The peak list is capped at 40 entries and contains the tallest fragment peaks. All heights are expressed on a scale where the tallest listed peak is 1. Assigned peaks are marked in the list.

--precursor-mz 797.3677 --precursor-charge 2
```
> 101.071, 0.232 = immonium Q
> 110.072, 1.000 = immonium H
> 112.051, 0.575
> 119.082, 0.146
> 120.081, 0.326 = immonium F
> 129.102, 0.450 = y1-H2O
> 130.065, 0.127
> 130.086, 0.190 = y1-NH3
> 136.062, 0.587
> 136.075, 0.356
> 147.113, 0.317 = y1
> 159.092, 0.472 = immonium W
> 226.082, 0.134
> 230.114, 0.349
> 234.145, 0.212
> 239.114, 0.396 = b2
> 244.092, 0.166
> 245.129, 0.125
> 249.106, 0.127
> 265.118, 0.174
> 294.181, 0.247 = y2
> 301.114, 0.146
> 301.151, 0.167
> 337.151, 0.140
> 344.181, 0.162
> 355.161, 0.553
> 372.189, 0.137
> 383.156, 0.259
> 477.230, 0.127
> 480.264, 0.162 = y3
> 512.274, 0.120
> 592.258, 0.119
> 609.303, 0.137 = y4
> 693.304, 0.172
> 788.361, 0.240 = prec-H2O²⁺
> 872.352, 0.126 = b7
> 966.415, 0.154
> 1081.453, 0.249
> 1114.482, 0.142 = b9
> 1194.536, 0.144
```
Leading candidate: HTFNDEQIEWFK
Confidence: confident, 99%
Monoisotopic mass: 1592.7260 Da; Precursor mass error: -3.2 ppm; Intensity explained: 44%; Bond coverage: 6 of 11; Protein: Aconitate hydratase, mitochondrial (ACO1, P19414); Residues: 753-764

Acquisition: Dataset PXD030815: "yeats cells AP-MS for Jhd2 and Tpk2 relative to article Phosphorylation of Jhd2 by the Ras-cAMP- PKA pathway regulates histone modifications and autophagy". Species sampled: Saccharomyces cerevisiae. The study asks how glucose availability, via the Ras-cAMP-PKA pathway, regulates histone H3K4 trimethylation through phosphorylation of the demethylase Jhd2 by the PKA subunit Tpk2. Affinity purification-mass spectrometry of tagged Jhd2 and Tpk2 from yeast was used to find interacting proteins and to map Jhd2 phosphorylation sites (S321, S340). Recorded for this sample: material: affinity-purified protein complexes from cell lysate; medium: YPD rich medium; time: grown to OD600 1.0; extract: anti-FLAG or IgG bead affinity purification, on-bead trypsin digest. The enzyme used for digestion was trypsin. Tandem mass spectra were obtained on Q Exactive HF by means of HCD fragmentation.